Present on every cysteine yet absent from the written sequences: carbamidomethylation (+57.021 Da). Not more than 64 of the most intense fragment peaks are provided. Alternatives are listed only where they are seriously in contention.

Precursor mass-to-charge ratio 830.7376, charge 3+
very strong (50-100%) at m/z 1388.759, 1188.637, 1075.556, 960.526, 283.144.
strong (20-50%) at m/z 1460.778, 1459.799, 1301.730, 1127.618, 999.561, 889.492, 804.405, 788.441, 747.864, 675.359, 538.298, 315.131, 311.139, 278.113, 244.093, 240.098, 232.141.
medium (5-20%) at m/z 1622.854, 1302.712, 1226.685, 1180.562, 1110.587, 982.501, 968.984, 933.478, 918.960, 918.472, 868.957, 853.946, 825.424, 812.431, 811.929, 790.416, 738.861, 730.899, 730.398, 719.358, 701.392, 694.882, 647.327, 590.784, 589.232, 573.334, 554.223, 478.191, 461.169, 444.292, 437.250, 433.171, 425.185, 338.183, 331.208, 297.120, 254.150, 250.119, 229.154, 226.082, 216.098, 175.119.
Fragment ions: y1 +R (175.119), y2 +Y (338.183), y3 +V (437.250), y4 +T (538.298), y5 +H (675.359), y6 +L (788.441), y7 +T (889.492), y8 +A (960.526), y9 +D (1075.556), y10 +L (1188.637), y11 +L (1301.730), y12 +S (1388.759), y12 2+ (694.882), y13 +A (1459.799), y13 2+ (730.398), y14 +Y (1622.854), y14 2+ (811.929), y15 2+ +N (868.957), y16 2+ +E (933.478), y17 2+ +A (968.984), b2 +FY (311.139), b3 +N (425.185), b4 +E (554.223), a2 (283.144), internal NE-CO (216.098), internal NE-H2O (226.082), internal NE (244.093), internal YN-CO (250.119), internal YN (278.113), internal NEA-H2O (297.120), internal NEA (315.131), internal YNEA (478.191), y13 2+ 13C (730.899), y14 2+ 13C (812.431)
Top hit: FYNEAENYASLLDATLHTVYR (prob. 99%)
Modified residues: none | Chemical formula: C113H164N28O36 | Theoretical neutral mass: 2489.1863 Da | Share of listed intensity explained: 64% | Bonds covered: 19 of 20 | Protein: Ryanodine receptor (RyR, Q24498) | Protein positions: 2662-2682 | Taxon: Drosophila melanogaster | Neutral mass: 2489.191 Da

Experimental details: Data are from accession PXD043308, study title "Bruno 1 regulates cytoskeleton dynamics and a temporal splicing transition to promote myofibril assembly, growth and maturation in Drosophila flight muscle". Biological source: Drosophila melanogaster. Experimental condition: material: flight muscle. The sample was digested using trypsin. MS instrument: Q Exactive HF | fragmentation: HCD.